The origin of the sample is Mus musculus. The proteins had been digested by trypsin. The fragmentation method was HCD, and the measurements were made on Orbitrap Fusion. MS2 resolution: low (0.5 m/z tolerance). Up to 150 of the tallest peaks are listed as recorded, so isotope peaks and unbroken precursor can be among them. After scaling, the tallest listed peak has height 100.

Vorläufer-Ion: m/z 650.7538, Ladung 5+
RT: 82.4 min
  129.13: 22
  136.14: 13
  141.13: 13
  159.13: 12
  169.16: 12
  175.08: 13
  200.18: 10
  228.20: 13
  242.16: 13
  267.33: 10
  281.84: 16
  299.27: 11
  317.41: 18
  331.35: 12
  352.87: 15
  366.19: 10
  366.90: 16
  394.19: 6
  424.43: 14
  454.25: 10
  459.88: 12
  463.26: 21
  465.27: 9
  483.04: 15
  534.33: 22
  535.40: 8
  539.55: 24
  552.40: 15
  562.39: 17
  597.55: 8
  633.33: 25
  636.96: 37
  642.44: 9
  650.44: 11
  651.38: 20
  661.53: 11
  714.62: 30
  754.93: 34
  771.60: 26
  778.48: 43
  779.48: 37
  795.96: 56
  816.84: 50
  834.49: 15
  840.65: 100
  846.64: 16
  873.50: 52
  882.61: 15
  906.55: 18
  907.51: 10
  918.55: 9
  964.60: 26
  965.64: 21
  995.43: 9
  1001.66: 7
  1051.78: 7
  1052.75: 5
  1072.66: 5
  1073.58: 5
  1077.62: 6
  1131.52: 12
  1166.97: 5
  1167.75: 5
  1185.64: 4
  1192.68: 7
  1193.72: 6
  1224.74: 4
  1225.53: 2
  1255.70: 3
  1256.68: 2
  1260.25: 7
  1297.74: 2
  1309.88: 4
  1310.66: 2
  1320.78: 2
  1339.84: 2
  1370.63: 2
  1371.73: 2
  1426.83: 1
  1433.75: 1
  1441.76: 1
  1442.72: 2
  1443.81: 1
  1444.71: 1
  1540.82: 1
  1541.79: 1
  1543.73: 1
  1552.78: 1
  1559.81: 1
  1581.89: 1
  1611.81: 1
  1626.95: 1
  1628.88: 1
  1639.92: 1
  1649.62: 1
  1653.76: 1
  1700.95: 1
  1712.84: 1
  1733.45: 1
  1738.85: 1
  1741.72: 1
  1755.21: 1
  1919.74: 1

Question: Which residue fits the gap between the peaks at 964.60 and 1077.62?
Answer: The spacing of 113.02 matches leucine or isoleucine (L/I), whose residue mass is 113.08.

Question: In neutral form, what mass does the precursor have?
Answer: That works out to 3248.733 Da: (m/z − 1.00728) × 5.

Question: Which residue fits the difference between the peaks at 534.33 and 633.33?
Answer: The peaks are 99.00 apart, matching valine (V) with residue mass 99.07.

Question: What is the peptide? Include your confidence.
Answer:
* APVEHVVADAGAFLRDAPLQDIGKNIYTIR [98%]

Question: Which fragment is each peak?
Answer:
873.50,y24³⁺
816.84,y22³⁺
778.48,y21³⁺
714.62,b7-H2O
964.60,y8
633.33,b6
539.55,y9²⁺
534.33,b5
317.41,b6²⁺
906.55,y25³⁺
366.90,b7²⁺
552.40,y4
483.04,y8²⁺
175.08,y1
136.14,Y immonium
141.13,a2
169.16,b2
459.88,b9²⁺
1131.52,y20²⁺
454.25,y7²⁺
918.55,b9
535.40,b5 13C
1192.68,y10
1193.72,y10 13C
1077.62,y9
1166.97,y21²⁺
1320.78,y11

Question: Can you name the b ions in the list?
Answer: b2, b5, b6, b7 and b9.

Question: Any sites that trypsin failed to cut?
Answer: The number of missed sites is 2: after R15 and K24.

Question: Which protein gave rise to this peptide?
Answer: RNA-binding protein NOB1 (Nob1, Q8BW10), residues 2 to 31.